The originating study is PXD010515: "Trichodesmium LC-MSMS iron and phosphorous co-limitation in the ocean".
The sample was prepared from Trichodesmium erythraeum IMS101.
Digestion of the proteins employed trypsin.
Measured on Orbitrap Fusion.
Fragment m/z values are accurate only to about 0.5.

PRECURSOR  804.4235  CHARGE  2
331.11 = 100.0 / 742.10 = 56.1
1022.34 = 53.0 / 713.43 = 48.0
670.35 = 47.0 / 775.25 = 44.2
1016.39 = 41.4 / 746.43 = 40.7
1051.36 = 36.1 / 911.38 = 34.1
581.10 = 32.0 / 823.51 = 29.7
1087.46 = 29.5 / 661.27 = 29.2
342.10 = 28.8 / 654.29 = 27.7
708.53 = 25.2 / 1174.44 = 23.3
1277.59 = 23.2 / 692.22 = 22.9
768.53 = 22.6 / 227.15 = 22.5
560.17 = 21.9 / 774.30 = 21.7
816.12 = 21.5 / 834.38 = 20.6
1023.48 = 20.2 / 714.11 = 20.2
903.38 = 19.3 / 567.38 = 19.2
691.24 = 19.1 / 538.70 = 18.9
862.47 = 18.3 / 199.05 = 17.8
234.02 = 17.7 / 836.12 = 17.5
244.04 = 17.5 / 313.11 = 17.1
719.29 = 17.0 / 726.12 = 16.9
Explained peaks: {"199.05": "a2", "227.15": "b2", "234.02": "y2", "313.11": "y3-H2O", "331.11": "y3", "342.10": "b3", "560.17": "y5", "661.27": "y6", "691.24": "y12(2+)", "774.30": "y7", "834.38": "b7", "911.38": "y8", "1277.59": "b11"}
Proposed peptides:
- LLDQVQHLTNDPSK 0.99
Modifications: none | Formula: C69H114N20O24 | Calculated mass: 1606.8315 Da | Matched intensity: 32% | Backbone bonds with an ion: 8 of 13 | Protein: Uncharacterized protein (Tery_2426, Q112D1) | Order taken from the database: Q4-Q6, N10-D11, S13-K14